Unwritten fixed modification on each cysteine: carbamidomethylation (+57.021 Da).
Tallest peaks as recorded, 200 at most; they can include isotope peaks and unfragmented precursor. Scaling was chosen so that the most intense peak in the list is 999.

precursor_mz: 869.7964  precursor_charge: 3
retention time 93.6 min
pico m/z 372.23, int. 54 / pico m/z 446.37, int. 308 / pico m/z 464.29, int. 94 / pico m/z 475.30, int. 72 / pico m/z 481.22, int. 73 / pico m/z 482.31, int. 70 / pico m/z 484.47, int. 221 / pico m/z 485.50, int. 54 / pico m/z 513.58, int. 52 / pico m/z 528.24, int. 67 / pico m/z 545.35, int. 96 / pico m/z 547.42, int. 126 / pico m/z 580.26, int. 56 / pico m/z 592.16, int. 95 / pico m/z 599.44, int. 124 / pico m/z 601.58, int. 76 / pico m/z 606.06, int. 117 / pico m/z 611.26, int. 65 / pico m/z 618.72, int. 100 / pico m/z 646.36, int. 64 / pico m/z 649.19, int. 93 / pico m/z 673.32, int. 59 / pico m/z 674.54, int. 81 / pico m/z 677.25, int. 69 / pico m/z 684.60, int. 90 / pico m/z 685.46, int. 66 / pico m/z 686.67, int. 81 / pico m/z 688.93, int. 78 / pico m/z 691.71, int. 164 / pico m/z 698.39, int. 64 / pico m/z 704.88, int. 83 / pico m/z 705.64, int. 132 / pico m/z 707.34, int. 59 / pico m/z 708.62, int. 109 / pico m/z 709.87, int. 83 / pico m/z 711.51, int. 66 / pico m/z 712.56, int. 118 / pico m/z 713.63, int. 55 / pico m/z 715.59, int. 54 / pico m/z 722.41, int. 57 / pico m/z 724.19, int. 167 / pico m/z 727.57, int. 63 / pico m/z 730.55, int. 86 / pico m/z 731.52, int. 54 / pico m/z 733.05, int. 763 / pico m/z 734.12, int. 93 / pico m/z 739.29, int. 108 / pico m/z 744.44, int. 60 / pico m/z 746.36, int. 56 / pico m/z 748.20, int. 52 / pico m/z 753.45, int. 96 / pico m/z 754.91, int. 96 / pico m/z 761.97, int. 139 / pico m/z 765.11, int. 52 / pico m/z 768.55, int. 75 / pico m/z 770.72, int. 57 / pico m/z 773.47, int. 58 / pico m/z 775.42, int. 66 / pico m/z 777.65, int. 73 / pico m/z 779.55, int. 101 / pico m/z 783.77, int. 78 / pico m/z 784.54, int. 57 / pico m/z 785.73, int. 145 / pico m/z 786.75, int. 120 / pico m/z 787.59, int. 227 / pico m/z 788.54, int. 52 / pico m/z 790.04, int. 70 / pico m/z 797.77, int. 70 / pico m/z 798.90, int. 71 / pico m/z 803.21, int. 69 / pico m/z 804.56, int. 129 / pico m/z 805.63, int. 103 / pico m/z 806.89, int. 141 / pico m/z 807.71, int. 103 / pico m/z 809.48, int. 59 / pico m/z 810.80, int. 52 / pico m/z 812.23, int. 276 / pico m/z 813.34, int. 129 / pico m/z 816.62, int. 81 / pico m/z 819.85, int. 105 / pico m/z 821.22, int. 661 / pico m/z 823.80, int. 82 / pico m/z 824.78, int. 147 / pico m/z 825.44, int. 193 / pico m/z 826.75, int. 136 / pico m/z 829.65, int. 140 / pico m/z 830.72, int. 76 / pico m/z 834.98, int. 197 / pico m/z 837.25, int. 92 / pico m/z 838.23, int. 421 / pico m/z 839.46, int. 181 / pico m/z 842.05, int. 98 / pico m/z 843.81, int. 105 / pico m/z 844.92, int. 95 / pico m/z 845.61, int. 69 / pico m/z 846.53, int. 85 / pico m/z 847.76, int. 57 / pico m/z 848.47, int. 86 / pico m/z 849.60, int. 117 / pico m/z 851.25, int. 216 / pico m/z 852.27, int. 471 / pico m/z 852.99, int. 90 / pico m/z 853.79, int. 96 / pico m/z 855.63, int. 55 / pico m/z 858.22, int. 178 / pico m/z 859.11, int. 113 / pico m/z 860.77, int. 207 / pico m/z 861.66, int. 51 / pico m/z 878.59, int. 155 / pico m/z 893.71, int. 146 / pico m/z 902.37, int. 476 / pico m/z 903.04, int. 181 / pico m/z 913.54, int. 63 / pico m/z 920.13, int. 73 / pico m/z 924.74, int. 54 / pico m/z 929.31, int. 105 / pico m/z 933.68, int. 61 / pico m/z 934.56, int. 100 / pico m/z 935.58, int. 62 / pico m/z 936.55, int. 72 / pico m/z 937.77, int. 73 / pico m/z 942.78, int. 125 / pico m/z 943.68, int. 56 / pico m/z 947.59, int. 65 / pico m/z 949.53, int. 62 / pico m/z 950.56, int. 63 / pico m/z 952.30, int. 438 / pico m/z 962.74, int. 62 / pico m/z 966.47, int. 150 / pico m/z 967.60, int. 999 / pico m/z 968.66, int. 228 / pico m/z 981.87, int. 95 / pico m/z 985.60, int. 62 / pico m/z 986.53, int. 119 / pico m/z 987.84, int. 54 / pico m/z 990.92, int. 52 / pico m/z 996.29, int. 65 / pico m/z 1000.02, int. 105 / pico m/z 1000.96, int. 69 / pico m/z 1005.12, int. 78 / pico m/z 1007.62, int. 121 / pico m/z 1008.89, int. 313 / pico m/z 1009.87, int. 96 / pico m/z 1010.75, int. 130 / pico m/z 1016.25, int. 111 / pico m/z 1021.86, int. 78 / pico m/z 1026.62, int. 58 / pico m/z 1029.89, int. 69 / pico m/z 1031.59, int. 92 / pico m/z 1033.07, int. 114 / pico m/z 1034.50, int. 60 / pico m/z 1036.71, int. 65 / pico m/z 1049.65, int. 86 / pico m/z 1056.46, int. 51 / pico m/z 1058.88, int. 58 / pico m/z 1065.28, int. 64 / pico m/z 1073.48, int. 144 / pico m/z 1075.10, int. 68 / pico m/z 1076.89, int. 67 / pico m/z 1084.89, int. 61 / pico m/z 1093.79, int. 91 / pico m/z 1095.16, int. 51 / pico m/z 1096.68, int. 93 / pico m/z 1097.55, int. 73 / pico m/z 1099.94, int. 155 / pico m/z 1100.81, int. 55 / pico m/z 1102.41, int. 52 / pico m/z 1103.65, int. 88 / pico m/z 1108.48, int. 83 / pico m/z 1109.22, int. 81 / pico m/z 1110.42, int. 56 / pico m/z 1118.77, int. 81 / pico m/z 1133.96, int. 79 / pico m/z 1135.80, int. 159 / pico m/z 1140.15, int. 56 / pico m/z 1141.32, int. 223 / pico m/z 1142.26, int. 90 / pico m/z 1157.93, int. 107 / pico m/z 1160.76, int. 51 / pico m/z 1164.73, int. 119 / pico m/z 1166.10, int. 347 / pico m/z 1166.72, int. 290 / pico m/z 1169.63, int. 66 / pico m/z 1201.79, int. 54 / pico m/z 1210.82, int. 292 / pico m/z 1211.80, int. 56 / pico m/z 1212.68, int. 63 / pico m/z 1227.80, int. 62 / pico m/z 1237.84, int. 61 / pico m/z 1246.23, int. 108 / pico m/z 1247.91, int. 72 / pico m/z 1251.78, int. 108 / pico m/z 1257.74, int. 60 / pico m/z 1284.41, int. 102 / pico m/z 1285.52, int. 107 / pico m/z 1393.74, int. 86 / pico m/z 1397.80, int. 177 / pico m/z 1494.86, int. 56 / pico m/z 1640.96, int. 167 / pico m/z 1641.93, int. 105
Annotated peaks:
y_5: 599.44
y_6: 712.56
y_9: 967.60
y_10: 1096.68
y_11: 1210.82
y_11++: 606.06
y_13++: 730.55
y_14++: 787.59
y_15++: 838.23
y_16++: 902.37
y_17++: 952.30
y_18++: 1008.89
y_19++: 1073.48
y_21++: 1166.10
b_7: 804.56
b_9: 1034.50
b_12: 1397.80
b_14: 1640.96
b_14++: 821.22
y_6 iso1: 713.63
y_9 iso1: 968.66
y_10 iso1: 1097.55
y_11 iso1: 1211.80
b_14 iso1: 1641.93
Leading candidate: IYDAELVETNK[Label:13C(6)15N(2)]INEPGTIIETTK[Label:13C(6)15N(2)]
Probability: 99%
Mods: a heavy SILAC label on K11 and a heavy SILAC label on K23
Elemental formula: C102[13C]12H187N23[15N]4O41
Mass error: +0.5 ppm
Share of listed intensity explained: 25%
Bonds covered: 13 of 22
From protein: Methionyl-tRNA formyltransferase (fmt, A6QGB6)
Protein positions: 244-266
Species: Staphylococcus aureus
Measured neutral mass: 2606.367 Da

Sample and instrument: Species: Staphylococcus aureus subsp. aureus str. Newman. The protease used was trypsin. Spectra were acquired by CID fragmentation. Expect fragment mass errors of up to 0.5 m/z.